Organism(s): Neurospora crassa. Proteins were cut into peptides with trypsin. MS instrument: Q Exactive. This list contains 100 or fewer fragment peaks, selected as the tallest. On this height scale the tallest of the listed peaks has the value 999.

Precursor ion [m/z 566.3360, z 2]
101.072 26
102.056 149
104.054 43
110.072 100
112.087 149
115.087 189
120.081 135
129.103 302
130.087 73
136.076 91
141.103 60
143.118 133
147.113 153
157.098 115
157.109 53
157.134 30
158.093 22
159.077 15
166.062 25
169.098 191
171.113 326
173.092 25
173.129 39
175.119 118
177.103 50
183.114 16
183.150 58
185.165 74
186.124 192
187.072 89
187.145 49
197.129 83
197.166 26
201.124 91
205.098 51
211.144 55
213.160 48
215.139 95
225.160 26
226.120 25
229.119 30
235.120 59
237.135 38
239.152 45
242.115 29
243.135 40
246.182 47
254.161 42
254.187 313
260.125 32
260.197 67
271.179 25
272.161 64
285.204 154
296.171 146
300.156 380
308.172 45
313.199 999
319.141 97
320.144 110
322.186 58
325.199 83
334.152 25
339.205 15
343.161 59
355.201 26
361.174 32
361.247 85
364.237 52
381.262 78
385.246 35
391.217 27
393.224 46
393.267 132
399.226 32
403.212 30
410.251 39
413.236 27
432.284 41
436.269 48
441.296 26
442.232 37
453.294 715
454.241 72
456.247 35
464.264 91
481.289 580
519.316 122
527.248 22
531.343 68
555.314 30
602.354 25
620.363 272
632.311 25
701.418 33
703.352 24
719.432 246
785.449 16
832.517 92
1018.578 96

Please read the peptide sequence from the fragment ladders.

The precursor, m/z 566.3360 with charge state 2+, has neutral mass 1130.657 Da.

y ladder from the C-terminus, baseline water + proton = 19.018:
y1 147.113: +128.095 = K
y2 260.197: +113.084 = L/I
y3 361.247: +101.050 = T
y4 432.284: +71.037 = A
y5 519.316: +87.032 = S
y6 620.363: +101.047 = T
y7 719.432: +99.069 = V
y8 832.517: +113.085 = L/I
y ion 1018.578: +186.061 = a gap that may be W, or A + D, or E + G (this step gives no order)
Going from the last y ion to the whole peptide (MH+): 113.09 = L/I

b-ion series, N-terminus onward, starting at 1.007 (a proton):
b2 171.113: +170.106 = a gap that may be A + V, or G + L/I (this step gives no order)
b3 300.156: +129.043 = E
b4 413.236: +113.080 = L/I

b 171.113 plus y 1018.578 differs from the neutral mass plus two protons by 57.02 = G

The matched peptide is LGEIVTSATLK, calculated mass 1130.655 Da. The mass differences alone cannot distinguish L from I.

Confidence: firm, 99%
Ions assigned: Imm-E = 102.06, y1-H2O = 129.10, y1-NH3 = 130.09, a2 = 143.12, y1 = 147.11, b2 = 171.11, internal TSA-H2O = 242.12, internal TSA = 260.13, y2 = 260.20, a3 = 272.16, b3 = 300.16, internal TSAT = 361.17, y3 = 361.25, a4 = 385.25, internal GEIV = 399.23, b4 = 413.24, y4 = 432.28, y9++ = 481.29, y5 = 519.32, y6-H2O = 602.35, y6 = 620.36, y7-H2O = 701.42, y7 = 719.43, y8 = 832.52, y10 = 1018.58